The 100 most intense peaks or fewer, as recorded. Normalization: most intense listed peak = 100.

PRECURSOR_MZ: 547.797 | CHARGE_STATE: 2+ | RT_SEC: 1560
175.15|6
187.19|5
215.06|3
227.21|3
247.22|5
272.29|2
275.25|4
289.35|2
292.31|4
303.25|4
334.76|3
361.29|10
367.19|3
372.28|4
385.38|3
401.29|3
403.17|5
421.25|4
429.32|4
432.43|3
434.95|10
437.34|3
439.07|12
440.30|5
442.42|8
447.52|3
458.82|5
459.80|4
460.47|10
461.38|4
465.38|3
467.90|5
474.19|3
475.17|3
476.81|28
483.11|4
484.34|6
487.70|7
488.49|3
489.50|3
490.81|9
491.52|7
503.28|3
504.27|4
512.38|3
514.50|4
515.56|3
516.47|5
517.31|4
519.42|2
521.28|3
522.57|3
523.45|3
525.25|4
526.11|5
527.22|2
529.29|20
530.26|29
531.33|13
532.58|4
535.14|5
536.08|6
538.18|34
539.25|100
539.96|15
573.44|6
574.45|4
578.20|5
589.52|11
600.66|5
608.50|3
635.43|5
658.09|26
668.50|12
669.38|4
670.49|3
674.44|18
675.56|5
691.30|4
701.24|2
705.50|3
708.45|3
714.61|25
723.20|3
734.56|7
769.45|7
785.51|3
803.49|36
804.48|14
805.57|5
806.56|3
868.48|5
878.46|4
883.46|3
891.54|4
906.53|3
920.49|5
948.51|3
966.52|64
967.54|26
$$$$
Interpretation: KYETLVGER
Confidence in the match: firm
Chemical formula: C48H79N13O16; Matched intensity: 41%; Backbone bonds with an ion: 7 of 8; Precursor neutral mass: 1093.579 Da
Fragment assignments: 539.25 -> p-H2O 2+ | 966.52 -> y8 | 803.49 -> y7 | 967.54 -> y8 M+1 | 674.44 -> y6 | 804.48 -> y7 M+1 | 361.29 -> y3 | 460.47 -> y4 | 734.56 -> b6 | 573.44 -> y5 | 175.15 -> y1 | 675.56 -> y6 M+1 | 920.49 -> b8 | 403.17 -> b3-H2O | 635.43 -> b5 | 275.25 -> b2-NH3 | 292.31 -> b2 | 421.25 -> b3 | 504.27 -> b4-H2O | 461.38 -> y4 M+1 | 785.51 -> y7-H2O | 948.51 -> y8-H2O

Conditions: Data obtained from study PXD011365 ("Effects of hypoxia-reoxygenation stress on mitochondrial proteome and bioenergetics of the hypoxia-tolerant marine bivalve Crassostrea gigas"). The sample was prepared from Magallana gigas. Experimental condition: material: gill mitochondria. Enzyme used for proteolysis: trypsin. The experiment used CID for fragmentation. Fragments were measured at unit resolution, so match them within 0.5 m/z.